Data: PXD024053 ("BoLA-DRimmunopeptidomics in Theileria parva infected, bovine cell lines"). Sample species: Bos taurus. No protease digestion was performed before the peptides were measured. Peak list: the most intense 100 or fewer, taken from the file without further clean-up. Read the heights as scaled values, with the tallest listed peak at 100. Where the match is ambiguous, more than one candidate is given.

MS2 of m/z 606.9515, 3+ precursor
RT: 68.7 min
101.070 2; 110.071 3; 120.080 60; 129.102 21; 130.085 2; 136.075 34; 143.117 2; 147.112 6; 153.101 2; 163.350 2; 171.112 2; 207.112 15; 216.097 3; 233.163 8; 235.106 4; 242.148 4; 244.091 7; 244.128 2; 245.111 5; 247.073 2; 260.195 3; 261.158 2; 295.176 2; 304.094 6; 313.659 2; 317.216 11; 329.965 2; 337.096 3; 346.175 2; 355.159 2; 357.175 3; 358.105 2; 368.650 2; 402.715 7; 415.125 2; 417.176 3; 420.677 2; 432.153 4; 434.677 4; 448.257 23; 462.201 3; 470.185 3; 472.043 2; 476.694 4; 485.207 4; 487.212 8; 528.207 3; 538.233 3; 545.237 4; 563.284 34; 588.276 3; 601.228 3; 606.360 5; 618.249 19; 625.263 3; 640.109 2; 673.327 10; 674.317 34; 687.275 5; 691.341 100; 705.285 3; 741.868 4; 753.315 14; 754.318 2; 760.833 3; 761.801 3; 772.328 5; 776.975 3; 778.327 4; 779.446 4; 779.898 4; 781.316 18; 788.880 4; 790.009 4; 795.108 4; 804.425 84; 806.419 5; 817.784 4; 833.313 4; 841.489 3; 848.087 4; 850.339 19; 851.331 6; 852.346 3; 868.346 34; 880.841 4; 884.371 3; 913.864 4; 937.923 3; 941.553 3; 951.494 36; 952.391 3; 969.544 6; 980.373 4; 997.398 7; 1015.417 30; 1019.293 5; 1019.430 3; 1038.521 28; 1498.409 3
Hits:
- NEKDMYSFLQDMGLK (99%)
Mods: none | Elemental formula: C79H123N19O26S2 | Monoisotopic mass: 1817.8328 Da | Bonds covered: 12 of 14 | Measured neutral mass: 1817.833 Da | Order not shown by the fragments: N1-E2, K3-D4
What each peak is: 147.112 y1 | 260.195 y2 | 317.216 y3 | 448.257 y4 | 563.284 y5 | 691.341 y6 | 346.175 y6(2+) | 804.425 y7 | 402.715 y7(2+) | 951.494 y8 | 1038.521 y9 | 244.091 b2 | 487.212 b4 | 618.249 b5 | 781.316 b6 | 868.346 b7 | 434.677 b7(2+) | 1015.417 b8 | 129.102 y1-H2O | 130.085 y1-NH3 | 673.327 y6-H2O | 674.317 y6-NH3 | 355.159 b3-NH3 | 470.185 b4-NH3 | 235.106 b4-H2O(2+) | 601.228 b5-NH3 | 850.339 b7-H2O | 997.398 b8-H2O | 216.097 a2 | 753.315 a6 | 143.117 internal-GL-CO | 171.112 internal-GL | 233.163 internal-FL-CO | 242.148 internal-LQ | 244.128 internal-KD | 247.073 internal-DM | 261.158 internal-FL | 304.094 internal-DMG | 357.175 internal-LQD | 417.176 internal-DMGL | 432.153 internal-QDMG | 538.233 internal-KDMY | 101.070 Q immonium | 120.080 F immonium | 136.075 Y immonium | 754.318 a6 M+1